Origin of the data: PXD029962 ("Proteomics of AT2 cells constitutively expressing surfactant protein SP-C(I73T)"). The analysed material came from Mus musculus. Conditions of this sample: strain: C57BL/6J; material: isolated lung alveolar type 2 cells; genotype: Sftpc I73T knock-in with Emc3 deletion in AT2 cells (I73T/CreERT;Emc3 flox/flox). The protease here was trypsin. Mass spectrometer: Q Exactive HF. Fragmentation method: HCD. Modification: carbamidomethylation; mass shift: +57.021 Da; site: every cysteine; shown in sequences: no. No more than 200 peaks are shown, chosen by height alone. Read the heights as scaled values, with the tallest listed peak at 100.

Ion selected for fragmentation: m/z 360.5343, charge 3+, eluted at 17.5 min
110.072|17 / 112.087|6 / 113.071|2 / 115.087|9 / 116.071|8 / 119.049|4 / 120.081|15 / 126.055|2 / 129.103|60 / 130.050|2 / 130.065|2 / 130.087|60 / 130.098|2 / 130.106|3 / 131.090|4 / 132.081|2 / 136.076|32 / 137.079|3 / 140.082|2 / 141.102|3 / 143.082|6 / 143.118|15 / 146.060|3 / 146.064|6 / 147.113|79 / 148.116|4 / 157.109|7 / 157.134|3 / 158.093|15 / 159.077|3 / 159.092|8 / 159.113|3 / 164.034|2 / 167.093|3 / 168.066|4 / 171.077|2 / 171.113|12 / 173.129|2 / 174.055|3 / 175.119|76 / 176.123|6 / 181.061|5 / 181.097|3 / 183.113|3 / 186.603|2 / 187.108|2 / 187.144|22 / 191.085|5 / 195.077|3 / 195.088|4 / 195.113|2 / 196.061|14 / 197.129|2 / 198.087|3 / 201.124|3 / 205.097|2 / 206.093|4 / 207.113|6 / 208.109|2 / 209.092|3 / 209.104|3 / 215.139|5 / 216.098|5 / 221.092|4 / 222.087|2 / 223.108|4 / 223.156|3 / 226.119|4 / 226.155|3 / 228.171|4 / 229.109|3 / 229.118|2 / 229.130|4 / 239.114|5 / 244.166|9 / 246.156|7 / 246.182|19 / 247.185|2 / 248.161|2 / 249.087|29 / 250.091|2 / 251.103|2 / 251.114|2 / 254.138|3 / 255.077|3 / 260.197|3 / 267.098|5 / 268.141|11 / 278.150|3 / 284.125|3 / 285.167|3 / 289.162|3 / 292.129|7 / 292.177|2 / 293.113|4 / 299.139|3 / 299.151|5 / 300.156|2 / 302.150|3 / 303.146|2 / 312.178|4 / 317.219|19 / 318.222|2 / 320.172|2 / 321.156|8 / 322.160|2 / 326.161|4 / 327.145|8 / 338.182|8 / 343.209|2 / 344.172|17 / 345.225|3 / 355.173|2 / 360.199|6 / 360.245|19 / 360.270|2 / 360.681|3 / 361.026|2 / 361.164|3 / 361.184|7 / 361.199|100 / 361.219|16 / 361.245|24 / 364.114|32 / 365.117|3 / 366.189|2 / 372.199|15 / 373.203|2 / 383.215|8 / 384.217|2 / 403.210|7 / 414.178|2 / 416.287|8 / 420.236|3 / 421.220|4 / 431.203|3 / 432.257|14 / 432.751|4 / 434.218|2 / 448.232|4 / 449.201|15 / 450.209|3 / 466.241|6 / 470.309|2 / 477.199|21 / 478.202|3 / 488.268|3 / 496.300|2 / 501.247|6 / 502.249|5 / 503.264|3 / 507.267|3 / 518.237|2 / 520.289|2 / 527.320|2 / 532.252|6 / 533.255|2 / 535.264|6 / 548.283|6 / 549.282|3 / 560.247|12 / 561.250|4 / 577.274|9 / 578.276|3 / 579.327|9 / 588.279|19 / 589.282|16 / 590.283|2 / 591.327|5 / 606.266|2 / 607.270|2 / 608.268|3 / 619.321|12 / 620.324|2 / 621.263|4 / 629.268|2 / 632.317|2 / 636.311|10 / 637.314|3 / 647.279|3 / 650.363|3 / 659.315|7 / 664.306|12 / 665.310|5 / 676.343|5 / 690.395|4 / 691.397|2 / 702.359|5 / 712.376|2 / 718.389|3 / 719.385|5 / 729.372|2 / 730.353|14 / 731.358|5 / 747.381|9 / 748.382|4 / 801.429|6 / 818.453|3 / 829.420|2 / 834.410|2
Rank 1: SQRYEVAVK (prob. 99%)
Elemental formula: C47H78N14O15; Monoisotopic mass: 1078.5771 Da
Identified fragments:
112.09,immonium R-NH3
129.10,y1-H2O
130.09,y1-NH3
131.09,y1-NH3 isotope
136.08,immonium Y
137.08,immonium Y isotope
147.11,y1
148.12,y1 isotope
159.11,y3(2+)
186.60,b3(2+)
198.09,b2-H2O
216.10,b2
228.17,y2-H2O
246.18,y2
247.19,y2 isotope
300.16,internal EVA
317.22,y3
318.22,y3 isotope
355.17,b3-NH3
372.20,b3
373.20,b3 isotope
416.29,y4
432.75,y7(2+)
448.23,internal QRY
488.27,y8-NH3(2+)
507.27,a4
518.24,b4-NH3
527.32,y5-H2O
535.26,b4
548.28,internal RYEV
549.28,internal RYEV isotope
577.27,internal QRYE
578.28,internal QRYE isotope
636.31,a5
637.31,a5 isotope
647.28,b5-NH3
664.31,b5
665.31,b5 isotope
834.41,b7